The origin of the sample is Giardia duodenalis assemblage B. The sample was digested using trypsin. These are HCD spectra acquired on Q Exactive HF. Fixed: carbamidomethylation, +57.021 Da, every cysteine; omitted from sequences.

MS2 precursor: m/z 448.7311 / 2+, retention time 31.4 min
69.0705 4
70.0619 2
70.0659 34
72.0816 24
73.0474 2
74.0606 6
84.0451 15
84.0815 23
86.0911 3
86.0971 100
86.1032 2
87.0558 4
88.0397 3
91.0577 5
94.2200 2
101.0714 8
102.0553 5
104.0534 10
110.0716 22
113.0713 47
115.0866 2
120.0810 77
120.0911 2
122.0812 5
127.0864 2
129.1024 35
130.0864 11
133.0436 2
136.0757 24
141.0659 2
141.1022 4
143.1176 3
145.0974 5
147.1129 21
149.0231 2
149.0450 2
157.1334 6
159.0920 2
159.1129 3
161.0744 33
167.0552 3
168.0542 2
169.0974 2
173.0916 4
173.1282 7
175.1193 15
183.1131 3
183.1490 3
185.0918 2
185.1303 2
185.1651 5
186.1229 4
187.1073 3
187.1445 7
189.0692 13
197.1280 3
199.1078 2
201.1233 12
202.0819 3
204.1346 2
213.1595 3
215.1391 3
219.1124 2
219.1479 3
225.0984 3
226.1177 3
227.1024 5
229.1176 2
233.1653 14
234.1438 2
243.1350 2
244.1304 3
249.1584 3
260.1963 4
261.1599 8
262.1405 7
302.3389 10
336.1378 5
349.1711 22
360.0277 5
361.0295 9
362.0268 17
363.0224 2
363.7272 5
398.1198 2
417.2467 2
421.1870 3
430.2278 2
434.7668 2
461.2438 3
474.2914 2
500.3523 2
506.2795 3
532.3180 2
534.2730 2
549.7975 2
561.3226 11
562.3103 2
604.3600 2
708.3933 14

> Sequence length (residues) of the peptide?
8 residues in total.

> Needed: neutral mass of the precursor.
The neutral mass is 895.448 Da, from (m/z − 1.00728) × 2.

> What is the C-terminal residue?
Lysine (K)

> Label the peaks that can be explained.
72.08 V immonium; 84.08 K-NH3 immonium; 86.10 L/I immonium; 88.04 D immonium; 104.05 M immonium; 120.08 F immonium; 129.10 y1-H2O; 130.09 y1-NH3; 147.11 y1; 159.11 internal VS-CO; 161.07 a2; 169.10 internal VS-H2O; 185.17 internal IV-CO; 187.11 internal VS; 189.07 b2; 213.16 internal IV; 233.17 internal FI-CO; 244.13 y2-H2O; 261.16 internal FI; 262.14 y2; 336.14 b3; 349.17 y3; 430.23 y4-H2O; 561.32 y5; 708.39 y6

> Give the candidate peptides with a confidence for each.
GMFIVSDK (0.98)